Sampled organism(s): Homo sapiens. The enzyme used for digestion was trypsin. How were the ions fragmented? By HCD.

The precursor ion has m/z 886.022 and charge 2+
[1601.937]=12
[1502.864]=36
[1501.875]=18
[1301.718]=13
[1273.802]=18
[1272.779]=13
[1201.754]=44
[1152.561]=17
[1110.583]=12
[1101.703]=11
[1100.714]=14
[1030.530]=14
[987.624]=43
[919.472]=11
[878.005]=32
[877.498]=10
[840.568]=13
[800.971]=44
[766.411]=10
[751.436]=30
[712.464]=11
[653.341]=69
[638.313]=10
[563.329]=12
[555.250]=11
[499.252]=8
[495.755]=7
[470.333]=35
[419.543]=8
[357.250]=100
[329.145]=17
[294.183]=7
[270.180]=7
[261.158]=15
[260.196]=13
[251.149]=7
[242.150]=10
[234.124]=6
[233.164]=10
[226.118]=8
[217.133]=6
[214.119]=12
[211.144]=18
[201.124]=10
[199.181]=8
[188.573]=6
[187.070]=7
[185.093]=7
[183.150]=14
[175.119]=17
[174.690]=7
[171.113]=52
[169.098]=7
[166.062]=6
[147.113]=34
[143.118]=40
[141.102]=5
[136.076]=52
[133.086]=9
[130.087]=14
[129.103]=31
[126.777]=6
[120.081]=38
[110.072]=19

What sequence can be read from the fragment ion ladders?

The uncharged mass of the precursor at m/z 886.022 (2+) is 1770.029 Da.

Stepping through the y ions from the C-terminus, beginning from water plus a proton (19.018):
y1 147.113: +128.095 = K
y2 260.196: +113.083 = L/I
y3 357.250: +97.054 = P
y4 470.333: +113.083 = L/I
y6 712.464: +242.131 = a gap that fits E + L/I, or K + N (order open)
y7 840.568: +128.104 = K
y8 987.624: +147.056 = F
y9 1100.714: +113.090 = L/I
y10 1201.754: +101.040 = T
y11 1272.779: +71.025 = A
Final y -> MH+: 498.26 = residues not identified by this step

b ions, from the N-terminus, starting at a proton (1.007):
b2 171.113: +170.106 = a gap that fits A + V, or G + L/I (order open)
b3 270.180: +99.067 = V
b5 499.252: +229.072 = a gap that fits D + N (order open)
b 1301.718: +802.466 = residues not identified by this step

What the steps support is [170.106 Da]V[229.072 Da]ATLFK[242.131 Da]LPLK; they leave the rest open. I and L are not distinguished.

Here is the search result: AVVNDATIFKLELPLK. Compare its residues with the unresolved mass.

170.106 Da is AV, whose residues add up to 170.106.
229.072 Da is ND, whose residues add up to 229.070.
242.131 Da is LE, whose residues add up to 242.127.
The whole peptide comes to 1770.029 Da, against 1770.029 measured.

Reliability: very strong, 99%
Marked peaks: 120.08 -> imm(F); 129.10 -> y(1)-H2O; 130.09 -> y(1)-NH3; 143.12 -> a(2); 147.11 -> y(1); 171.11 -> b(2); 183.15 -> internal-LP-CO; 187.07 -> internal-DA; 211.14 -> internal-LP; 214.12 -> internal-VN; 233.16 -> internal-IF-CO; 260.20 -> y(2); 261.16 -> internal-IF; 270.18 -> b(3); 329.15 -> internal-VND; 357.25 -> y(3); 470.33 -> y(4); 499.25 -> b(5); 712.46 -> y(6); 751.44 -> y(13)++; 766.41 -> b(8)-H2O; 800.97 -> y(14)++; 840.57 -> y(7); 877.50 -> precursor-NH3++; 987.62 -> y(8); 1100.71 -> y(9); 1201.75 -> y(10); 1272.78 -> y(11); 1301.72 -> b(12); 1501.88 -> y(13)